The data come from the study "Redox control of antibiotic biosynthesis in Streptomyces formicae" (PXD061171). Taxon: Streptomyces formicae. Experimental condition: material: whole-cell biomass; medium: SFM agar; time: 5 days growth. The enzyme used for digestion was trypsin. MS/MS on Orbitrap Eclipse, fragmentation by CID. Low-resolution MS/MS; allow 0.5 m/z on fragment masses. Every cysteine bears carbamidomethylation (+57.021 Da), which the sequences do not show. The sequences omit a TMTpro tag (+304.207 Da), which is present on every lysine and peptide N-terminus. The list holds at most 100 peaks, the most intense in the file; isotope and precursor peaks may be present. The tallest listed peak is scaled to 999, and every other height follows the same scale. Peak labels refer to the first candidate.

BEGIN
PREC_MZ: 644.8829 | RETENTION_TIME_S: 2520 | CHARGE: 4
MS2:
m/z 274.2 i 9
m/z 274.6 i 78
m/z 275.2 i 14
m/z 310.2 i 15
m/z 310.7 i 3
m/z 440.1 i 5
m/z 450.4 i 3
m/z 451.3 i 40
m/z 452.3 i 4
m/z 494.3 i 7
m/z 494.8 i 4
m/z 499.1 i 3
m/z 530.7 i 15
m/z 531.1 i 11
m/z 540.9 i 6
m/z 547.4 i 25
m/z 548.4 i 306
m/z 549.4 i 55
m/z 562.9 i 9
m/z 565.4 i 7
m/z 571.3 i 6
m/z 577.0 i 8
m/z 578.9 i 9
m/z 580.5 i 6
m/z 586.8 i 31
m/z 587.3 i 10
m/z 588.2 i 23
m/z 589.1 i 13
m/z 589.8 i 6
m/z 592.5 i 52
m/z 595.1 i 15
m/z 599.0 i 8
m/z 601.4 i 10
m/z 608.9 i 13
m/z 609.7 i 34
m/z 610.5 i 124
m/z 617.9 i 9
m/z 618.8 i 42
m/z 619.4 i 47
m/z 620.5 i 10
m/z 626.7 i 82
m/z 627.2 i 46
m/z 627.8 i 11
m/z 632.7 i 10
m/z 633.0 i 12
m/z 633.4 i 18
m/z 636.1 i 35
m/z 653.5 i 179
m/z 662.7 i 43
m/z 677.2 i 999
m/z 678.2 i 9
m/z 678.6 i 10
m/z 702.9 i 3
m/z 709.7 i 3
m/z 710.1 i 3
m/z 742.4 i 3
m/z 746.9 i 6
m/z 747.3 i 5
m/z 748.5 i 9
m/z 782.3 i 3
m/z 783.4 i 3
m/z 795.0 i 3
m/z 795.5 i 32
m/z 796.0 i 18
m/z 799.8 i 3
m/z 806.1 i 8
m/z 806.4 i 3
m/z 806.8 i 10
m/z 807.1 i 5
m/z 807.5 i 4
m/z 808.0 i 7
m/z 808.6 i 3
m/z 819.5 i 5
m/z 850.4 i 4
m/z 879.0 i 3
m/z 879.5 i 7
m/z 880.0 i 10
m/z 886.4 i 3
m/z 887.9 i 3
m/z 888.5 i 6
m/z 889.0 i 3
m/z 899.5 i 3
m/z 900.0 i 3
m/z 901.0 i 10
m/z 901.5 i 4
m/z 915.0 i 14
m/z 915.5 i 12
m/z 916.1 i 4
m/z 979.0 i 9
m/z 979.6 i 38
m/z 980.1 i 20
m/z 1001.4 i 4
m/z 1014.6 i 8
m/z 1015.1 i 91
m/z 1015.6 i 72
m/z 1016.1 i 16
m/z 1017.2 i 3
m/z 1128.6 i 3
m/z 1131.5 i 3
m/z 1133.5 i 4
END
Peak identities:
y1 451.3
y2 548.4
y2++ 274.6
y3 619.4
b9++ 795.5
b12+++ 610.5
b13++ 979.6
b13+++ 653.5
b14++ 1015.1
b14+++ 677.2
y1 isotope 452.3
y2 isotope 549.4
y3 isotope 620.5
Likeliest peptide: GRKPQQQSAPAAEAPK
P(correct): 90%
Also possible: none in contention
Modified residues: only the fixed ones
Formula: C94[13C]21H193N27[15N]6O32
Calculated mass: 2575.5016 Da
Precursor error: +0.3 ppm
Matched intensity: 66%
Cleavages seen: 5 of 15
Protein's organism: Streptomyces formicae